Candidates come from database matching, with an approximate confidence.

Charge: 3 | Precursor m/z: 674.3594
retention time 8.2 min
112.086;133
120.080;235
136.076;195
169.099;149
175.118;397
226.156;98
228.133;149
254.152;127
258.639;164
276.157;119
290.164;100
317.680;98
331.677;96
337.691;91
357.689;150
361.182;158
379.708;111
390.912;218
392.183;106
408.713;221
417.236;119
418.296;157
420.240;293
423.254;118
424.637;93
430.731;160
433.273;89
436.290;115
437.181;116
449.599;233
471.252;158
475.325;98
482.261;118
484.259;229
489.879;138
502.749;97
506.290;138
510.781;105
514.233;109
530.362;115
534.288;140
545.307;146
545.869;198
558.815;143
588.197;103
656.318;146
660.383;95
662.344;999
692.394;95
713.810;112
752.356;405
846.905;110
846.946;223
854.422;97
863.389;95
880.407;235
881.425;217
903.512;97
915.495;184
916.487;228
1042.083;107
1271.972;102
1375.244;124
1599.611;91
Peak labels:
175.118 y1 +R
361.182 y3 +GE
752.356 y6 +VYE
880.407 y7 +Q
420.240 b1 +[+304.2071]-D
534.288 b2 +N
662.344 b3 +Q
915.495 b6 +PGV
863.389 y7-NH3
506.290 a2
392.183 VYE internal
112.086 Imm-R-NH3
136.076 Imm-Y
Proposed peptide: [+304.2071]-DNQPGVLIQVYEGER (prob. 99%)
PTMs: a TMTpro tag on the N-terminus
Bond coverage: 8 of 14
Termini: one end was not made by the enzyme
Residues the ladder does not order: P4-V6, V10-E12, G13-E14

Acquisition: The biological source of the sample is Homo sapiens. Conditions of this sample: run type: fraction series; material: spinal cord tissue; extract: high-pH reversed-phase peptide fraction; fraction: 56. Digestion of the proteins employed trypsin. Instrument: Orbitrap Astral, HCD.